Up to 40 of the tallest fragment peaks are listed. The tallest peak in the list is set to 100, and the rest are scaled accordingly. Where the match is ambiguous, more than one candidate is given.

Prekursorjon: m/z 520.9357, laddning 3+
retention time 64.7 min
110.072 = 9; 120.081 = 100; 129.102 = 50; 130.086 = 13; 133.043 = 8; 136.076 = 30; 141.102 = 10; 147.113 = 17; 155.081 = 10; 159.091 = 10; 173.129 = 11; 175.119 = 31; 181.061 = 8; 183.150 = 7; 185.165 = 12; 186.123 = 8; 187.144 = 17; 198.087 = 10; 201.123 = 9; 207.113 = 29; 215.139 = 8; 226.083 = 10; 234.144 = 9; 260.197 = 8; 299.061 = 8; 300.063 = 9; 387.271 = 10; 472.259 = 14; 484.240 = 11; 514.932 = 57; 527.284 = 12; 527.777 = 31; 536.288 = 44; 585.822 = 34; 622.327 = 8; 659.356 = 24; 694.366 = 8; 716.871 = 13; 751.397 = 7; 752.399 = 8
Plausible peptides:
  QDFVQH(cam)FSQIVR [70%]
Assignments:
110.072 = 9 imm H; 120.081 = 100 imm F; 129.102 = 50 unassigned; 130.086 = 13 unassigned; 133.043 = 8 unassigned; 136.076 = 30 unassigned; 141.102 = 10 unassigned; 147.113 = 17 unassigned; 155.081 = 10 unassigned; 159.091 = 10 unassigned; 173.129 = 11 unassigned; 175.119 = 31 y1; 181.061 = 8 unassigned; 183.150 = 7 unassigned; 185.165 = 12 unassigned; 186.123 = 8 unassigned; 187.144 = 17 unassigned; 198.087 = 10 unassigned; 201.123 = 9 unassigned; 207.113 = 29 unassigned; 215.139 = 8 unassigned; 226.083 = 10 b2-H2O; 234.144 = 9 unassigned; 260.197 = 8 unassigned; 299.061 = 8 unassigned; 300.063 = 9 unassigned; 387.271 = 10 y3; 472.259 = 14 y7++; 484.240 = 11 unassigned; 514.932 = 57 precursor-H2O+++; 527.284 = 12 y8-H2O++; 527.777 = 31 y8-NH3++; 536.288 = 44 y8++; 585.822 = 34 y9++; 622.327 = 8 unassigned; 659.356 = 24 y10++; 694.366 = 8 unassigned; 716.871 = 13 y11++; 751.397 = 7 unassigned; 752.399 = 8 unassigned

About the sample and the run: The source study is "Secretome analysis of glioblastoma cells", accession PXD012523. Derived from Homo sapiens. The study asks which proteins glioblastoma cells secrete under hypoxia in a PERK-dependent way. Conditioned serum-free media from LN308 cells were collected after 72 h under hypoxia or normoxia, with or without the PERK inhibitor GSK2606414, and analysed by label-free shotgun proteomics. Experimental condition: strain: LN308 glioblastoma cell line; material: conditioned medium (secretome); medium: serum-free DMEM; extract: ethanol-precipitated proteins, tryptic digest. The enzyme used for digestion was trypsin. The spectra come from Q Exactive, and fragmentation was by HCD.